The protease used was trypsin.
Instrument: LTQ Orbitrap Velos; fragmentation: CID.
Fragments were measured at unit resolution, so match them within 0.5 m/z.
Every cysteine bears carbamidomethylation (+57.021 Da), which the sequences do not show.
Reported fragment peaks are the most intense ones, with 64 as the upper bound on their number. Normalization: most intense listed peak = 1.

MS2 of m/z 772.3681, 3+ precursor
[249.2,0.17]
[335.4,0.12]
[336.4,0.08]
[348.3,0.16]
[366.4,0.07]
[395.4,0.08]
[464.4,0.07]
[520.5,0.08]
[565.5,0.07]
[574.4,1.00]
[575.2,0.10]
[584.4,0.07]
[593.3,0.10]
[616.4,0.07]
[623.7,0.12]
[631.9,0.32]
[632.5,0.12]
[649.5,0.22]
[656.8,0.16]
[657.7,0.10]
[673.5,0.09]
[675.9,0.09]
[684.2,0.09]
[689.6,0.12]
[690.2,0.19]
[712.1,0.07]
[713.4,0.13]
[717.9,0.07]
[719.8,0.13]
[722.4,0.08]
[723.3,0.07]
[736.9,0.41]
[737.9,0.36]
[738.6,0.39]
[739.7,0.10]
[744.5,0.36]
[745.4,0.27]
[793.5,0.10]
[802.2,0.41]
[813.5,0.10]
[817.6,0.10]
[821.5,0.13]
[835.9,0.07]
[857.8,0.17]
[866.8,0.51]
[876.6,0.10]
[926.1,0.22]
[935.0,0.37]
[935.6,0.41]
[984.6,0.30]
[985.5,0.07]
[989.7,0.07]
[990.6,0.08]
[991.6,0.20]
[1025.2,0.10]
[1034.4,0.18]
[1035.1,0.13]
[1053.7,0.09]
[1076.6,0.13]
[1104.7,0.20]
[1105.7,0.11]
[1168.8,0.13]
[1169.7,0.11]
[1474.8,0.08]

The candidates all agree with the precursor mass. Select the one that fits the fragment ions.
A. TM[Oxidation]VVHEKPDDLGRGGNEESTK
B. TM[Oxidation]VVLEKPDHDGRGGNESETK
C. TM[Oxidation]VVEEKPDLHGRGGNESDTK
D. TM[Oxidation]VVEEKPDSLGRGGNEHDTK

A
Counting the matched b and y ions gives 22 for A, 13 for B, 5 for C and 7 for D.

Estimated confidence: almost certain
Peaks accounted for: 249.2 b2, 335.4 y3, 348.3 b3, 464.4 y4, 565.5 y11-H2O++, 574.4 y11++, 584.4 b5, 593.3 y5, 631.9 y12++, 656.8 y18+++, 689.6 y13++, 713.4 b6, 802.2 y15++, 813.5 a7, 821.5 y8, 866.8 y16++, 926.1 y17-H2O++, 935.0 y17++, 984.6 y18++, 1025.2 y19-H2O++, 1034.4 y19++ or b19++, 1053.7 b9, 1474.8 y14